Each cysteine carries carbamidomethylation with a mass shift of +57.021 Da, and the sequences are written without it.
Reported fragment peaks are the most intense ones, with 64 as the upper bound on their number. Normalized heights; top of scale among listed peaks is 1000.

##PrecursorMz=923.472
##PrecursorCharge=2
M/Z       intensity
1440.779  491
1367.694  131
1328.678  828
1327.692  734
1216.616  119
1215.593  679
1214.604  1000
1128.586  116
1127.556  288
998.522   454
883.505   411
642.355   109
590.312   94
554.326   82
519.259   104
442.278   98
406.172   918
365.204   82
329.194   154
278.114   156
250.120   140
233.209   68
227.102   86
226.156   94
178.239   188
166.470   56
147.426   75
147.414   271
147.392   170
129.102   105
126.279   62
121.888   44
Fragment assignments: y3 at 329.194, y4 at 442.278, y6 at 642.355, y9 at 883.505, y10 at 998.522, y11 at 1127.556, y12 at 1214.604, y13 at 1327.692, y14 at 1440.779, b2 at 278.114, b3 at 406.172, b4 at 519.259, a2 at 250.120
Likeliest peptide: NYQILSEDGALAEIGPR
Certainty: 99%
Mods: none
Molecular formula: C80H128N22O28
Bonds covered: 10 of 16
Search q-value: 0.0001
Neutral mass: 1844.929 Da
Stretches of unproven order: N1-Y2, G9-L11, A12-E13, G15-R17

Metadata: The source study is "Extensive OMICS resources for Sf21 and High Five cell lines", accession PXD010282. The study covers Spodoptera frugiperda and Trichoplusia ni. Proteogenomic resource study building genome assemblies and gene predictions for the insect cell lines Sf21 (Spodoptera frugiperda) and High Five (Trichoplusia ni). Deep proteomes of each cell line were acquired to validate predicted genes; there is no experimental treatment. Sample conditions: strain: High Five; material: cells; extract: tryptic peptides, high pH reversed-phase prefractionated; method: MaxQuant Andromeda peak list, HCD FTMS. The protease here was trypsin. Peaks come from MaxQuant's processed lists, in which most multiply charged fragments are given as 1+.